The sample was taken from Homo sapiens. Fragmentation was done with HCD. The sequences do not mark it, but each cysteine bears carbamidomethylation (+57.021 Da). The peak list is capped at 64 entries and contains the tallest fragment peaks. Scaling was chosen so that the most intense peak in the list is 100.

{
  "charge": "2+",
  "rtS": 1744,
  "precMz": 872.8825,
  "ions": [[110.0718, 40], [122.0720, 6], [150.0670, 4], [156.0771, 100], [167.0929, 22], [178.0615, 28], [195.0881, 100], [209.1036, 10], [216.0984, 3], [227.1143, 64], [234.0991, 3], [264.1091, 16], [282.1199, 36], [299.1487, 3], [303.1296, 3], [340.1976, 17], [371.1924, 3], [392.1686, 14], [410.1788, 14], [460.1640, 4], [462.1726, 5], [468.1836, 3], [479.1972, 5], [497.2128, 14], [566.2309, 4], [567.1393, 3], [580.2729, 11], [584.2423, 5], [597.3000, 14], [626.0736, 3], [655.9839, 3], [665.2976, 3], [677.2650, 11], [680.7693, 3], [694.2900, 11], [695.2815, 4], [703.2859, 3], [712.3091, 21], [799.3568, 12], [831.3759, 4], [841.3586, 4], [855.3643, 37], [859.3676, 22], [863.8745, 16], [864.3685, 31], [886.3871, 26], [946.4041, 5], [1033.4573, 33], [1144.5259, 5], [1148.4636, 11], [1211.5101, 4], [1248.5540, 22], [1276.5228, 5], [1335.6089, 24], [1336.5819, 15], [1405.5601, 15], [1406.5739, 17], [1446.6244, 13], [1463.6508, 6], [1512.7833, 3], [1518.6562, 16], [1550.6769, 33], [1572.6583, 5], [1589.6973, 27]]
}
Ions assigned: y1 (156.08) | y2 (227.11) | y3 (340.20) | y5 (597.30) | y7 (799.36) | y8 (886.39) | y9 (1033.46) | y11 (1248.55) | y13 (1463.65) | y14 (1550.68) | b2 (195.09) | b3 (282.12) | b4 (410.18) | b5 (497.21) | b6 (584.24) | b7 (712.31) | b8 (859.37) | b9 (946.40) | b11 (1148.46) | b12 (1276.52) | b13 (1405.56) | b13 2+ (703.29) | b14 (1518.66) | b15 (1589.70) | y2-H2O (209.10) | y5-NH3 (580.27) | y13-NH3 (1446.62) | b3-H2O (264.11) | b4-H2O (392.17) | b5-H2O (479.20) | b6-H2O (566.23) | b7-H2O (694.29) | b7-NH3 (695.28) | b8-H2O (841.36) | b15-NH3 (1572.66) | a2 (167.09) | a8 (831.38) | p-H2O 2+ (863.87) | p-NH3 2+ (864.37) | internal SQ (216.10) | internal SQS (303.13) | internal QEI (371.19) | imm H (110.07) | b13 13C (1406.57)
First choice: GHSQSSQFSSDQEIAH (99%)
Mods: none | Calculated monoisotopic mass: 1743.7449 Da | Explained intensity: 84% | Protein match: MANSC domain-containing protein 1 (MANSC1, Q9H8J5) | Residues: 202-217